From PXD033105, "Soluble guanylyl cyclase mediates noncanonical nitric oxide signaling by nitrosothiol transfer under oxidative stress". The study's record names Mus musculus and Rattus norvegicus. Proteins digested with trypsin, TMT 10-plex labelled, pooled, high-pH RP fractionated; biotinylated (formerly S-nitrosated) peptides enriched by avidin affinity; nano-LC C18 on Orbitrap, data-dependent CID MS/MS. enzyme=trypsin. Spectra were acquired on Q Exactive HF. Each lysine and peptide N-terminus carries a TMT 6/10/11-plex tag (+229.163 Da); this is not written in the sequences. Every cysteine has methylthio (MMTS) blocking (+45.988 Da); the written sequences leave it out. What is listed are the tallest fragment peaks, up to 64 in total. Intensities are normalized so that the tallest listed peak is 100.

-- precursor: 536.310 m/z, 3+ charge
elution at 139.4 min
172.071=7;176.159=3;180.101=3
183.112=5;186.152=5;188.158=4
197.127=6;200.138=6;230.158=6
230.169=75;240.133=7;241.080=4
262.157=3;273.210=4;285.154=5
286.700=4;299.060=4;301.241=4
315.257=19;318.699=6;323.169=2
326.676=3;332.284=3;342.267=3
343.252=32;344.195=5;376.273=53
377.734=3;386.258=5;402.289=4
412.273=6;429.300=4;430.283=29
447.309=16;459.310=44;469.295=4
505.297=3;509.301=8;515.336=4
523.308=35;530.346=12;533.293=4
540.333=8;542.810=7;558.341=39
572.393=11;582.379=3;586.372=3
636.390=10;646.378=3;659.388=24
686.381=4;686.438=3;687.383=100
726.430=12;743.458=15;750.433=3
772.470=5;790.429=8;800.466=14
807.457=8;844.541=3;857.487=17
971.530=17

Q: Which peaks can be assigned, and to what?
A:
mz,ion
376.273,y1 +K
523.308,y2 +M[Oxidation]
262.157,y2++
636.390,y3 +L
318.699,y3++
750.433,y4 +N
807.457,y5 +G
343.252,b1 +I
430.283,b2 +S
558.341,b3 +Q
687.383,b4 +E
800.466,b5 +I
857.487,b6 +G
971.530,b7 +N
459.310,y2-CH4SO
505.297,y2-H2O
230.158,y2-CH4SO++
572.393,y3-CH4SO
286.700,y3-CH4SO++
686.438,y4-CH4SO
743.458,y5-CH4SO
790.429,y5-NH3
412.273,b2-H2O
540.333,b3-H2O
315.257,a1
402.289,a2
530.346,a3
659.388,a4
772.470,a5
172.071,GN internal
285.154,IGN internal
230.169,whole tag

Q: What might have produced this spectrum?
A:
  ISQEIGNLM[Oxidation]K (confidence 0.99)

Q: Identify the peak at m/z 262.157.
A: m/z 262.157 corresponds to y2++, i.e. the last 2 residues (MK), charge 2+.

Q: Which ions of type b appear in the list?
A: b1, b2, b3, b4, b5, b6 and b7.